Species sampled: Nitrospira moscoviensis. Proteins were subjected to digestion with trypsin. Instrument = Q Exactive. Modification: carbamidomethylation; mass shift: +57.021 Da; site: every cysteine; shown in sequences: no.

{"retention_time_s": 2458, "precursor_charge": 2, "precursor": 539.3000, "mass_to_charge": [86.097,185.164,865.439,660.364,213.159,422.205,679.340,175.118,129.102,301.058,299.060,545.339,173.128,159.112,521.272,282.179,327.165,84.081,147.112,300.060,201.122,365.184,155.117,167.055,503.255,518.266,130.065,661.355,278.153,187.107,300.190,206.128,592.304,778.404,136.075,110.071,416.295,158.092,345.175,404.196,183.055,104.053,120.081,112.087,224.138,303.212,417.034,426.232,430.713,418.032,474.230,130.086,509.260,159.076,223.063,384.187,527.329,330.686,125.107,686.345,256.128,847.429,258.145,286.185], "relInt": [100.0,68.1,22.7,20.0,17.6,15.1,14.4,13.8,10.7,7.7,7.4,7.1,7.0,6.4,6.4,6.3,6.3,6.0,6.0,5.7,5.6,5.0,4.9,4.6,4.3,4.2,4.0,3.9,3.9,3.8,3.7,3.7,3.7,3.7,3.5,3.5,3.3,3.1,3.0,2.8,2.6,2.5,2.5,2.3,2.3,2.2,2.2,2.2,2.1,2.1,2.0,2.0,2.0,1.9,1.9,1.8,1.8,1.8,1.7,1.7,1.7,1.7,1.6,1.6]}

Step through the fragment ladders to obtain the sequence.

The 2+ precursor at m/z 539.3000 corresponds to a neutral mass of 1076.585 Da.

y ions, from the C-terminus, starting at water plus a proton (19.018):
y1 147.112: +128.094 = K
y2 278.153: +131.041 = M
y3 365.184: +87.031 = S
y4 422.205: +57.021 = G
y5 521.272: +99.067 = V
y6 592.304: +71.032 = A
y7 679.340: +87.036 = S
y8 778.404: +99.064 = V
y9 865.439: +87.035 = S
Going from the last y ion to the whole peptide (MH+): 212.15 = a gap that could be L/I + V

Beginning at a proton (1.007), read the b ions from the N-terminus:
b2 213.159: +212.152 = a gap that could be L/I + V
b3 300.190: +87.031 = S

The steps fix <gap 212.152>SVSAVGSMK, where a mass stands for residues that they leave open.

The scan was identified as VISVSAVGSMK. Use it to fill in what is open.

The gap of 212.152 is VI, calculated 212.152.
The peptide's calculated mass is 1076.590 Da.

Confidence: confident, 99%
Peak labels:
  84.081 imm. K-NH3
  86.097 imm. L/I
  104.053 imm. M
  129.102 y1-H2O+
  130.086 y1-NH3+
  147.112 y1+
  159.076 internal SA
  159.112 internal SV-CO
  173.128 internal IS-CO
  185.164 a2+
  187.107 internal SV
  201.122 internal IS
  213.159 b2+
  258.145 internal VSA
  278.153 y2+
  282.179 b3-H2O+
  300.190 b3+
  345.175 internal SVSA
  365.184 y3+
  404.196 y4-H2O+
  422.205 y4+
  521.272 y5+
  592.304 y6+
  679.340 y7+
  778.404 y8+
  847.429 y9-H2O+
  865.439 y9+